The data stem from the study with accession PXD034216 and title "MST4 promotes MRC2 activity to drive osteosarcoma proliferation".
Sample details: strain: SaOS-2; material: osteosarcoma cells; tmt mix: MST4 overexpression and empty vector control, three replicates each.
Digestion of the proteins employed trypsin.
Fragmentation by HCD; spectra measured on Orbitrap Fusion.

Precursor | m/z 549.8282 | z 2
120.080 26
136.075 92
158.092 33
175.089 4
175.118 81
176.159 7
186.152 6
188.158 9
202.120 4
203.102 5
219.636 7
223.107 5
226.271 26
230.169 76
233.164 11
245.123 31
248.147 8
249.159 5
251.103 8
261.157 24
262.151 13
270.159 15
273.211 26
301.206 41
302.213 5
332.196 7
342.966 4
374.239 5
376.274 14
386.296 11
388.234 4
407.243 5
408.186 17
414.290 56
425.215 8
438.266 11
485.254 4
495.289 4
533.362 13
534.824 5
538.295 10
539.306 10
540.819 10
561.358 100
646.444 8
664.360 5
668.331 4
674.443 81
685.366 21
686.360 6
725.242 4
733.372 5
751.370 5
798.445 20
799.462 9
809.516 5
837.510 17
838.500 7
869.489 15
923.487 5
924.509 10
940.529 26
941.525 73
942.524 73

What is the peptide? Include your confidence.
1. [TMT6plex]-ALFLYSR: very strong, 99%

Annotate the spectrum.
120.08 immonium F, 136.08 immonium Y, 158.09 y(1)-17, 175.12 y(1), 223.11 internal YS-28, 230.17 whole tag, 233.16 internal LF-28, 245.12 y(2)-17, 251.10 internal YS, 261.16 internal LF, 262.15 y(2), 273.21 a(1), 301.21 b(1), 374.24 internal LFL, 386.30 a(2), 408.19 y(3)-17, 414.29 b(2), 425.22 y(3), 533.36 a(3), 538.30 y(4), 540.82 p-18^2+, 561.36 b(3), 646.44 a(4), 668.33 y(5)-17, 674.44 b(4), 685.37 y(5), 798.45 y(6), 837.51 b(5)

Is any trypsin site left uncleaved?
Zero.

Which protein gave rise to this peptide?
Integrin alpha-V (ITGAV, P06756), residues 541 to 547.